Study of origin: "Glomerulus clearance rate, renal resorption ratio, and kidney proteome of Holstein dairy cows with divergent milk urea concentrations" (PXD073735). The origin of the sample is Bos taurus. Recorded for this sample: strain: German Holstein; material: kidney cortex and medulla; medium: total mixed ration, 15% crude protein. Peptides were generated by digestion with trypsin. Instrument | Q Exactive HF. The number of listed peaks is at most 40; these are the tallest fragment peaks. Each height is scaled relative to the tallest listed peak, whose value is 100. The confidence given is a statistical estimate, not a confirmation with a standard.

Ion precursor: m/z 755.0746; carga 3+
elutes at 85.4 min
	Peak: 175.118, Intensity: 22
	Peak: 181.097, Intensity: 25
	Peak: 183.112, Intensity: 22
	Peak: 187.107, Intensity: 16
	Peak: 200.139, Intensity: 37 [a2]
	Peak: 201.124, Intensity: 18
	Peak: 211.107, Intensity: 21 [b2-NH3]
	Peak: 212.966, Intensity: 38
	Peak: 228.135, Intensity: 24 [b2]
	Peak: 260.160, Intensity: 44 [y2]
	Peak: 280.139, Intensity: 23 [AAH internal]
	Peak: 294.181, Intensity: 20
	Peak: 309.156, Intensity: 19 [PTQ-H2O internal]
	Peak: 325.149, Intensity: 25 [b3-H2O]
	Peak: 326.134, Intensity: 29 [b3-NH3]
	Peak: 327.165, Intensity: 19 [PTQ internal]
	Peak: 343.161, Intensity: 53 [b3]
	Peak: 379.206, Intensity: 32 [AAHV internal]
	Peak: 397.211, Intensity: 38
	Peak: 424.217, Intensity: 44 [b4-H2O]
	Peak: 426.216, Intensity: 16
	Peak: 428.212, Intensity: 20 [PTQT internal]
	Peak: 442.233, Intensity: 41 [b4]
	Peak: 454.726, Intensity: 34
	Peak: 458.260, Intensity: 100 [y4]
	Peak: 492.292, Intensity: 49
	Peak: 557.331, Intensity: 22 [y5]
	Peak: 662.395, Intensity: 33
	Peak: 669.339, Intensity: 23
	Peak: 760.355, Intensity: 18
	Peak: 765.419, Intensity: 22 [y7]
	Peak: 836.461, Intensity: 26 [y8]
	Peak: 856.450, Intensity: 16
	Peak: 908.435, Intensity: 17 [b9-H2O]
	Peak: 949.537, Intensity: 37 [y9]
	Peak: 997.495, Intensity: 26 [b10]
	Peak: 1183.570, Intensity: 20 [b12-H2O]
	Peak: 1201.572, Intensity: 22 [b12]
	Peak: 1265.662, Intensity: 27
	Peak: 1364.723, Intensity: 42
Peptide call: QVDVPTQTGAFGILAAHVPTLQ - 99%
Monoisotopic mass: 2262.2008 Da
Mass error: +0.5 ppm
Matched intensity: 61%
Neutral mass: 2262.202 Da
Residues whose order the peaks leave open: Q1-V2, P5-A10, F11-G12, A16-H17, P19-T20, L21-Q22